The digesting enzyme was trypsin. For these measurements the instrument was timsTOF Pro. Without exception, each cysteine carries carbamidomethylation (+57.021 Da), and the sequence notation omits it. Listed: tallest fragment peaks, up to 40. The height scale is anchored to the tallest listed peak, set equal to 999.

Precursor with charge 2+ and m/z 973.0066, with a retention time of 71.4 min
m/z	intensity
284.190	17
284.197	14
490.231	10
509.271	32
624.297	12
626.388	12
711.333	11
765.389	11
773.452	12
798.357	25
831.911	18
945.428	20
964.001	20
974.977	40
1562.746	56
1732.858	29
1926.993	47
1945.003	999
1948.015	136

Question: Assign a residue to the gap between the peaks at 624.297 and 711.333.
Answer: They sit 87.036 apart, and that matches serine (S) (residue mass 87.032).

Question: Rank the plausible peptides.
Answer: LVAVKDFNLFSSDGYAAK
How sure: near certain
Other candidates: none found

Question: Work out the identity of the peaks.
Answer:
- precursor, 1945.003
- y14, 1562.746
- y5, 509.271
- y16, 1732.858
- y8, 798.357
- precursor-H2O 2+, 964.001
- y9, 945.428
- b3, 284.197
- b6, 626.388
- y6, 624.297
- b7, 773.452
- y7, 711.333

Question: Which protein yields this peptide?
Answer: Serotransferrin-1 (tf1, P80426, Salmo salar), residues 275 to 292; number of other genes with the same peptide: 12.

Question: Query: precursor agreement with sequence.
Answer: Theory gives m/z 973.0069; the error is then -0.3 ppm.

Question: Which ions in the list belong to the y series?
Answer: y5, y6, y7, y8, y9, y14 and y16.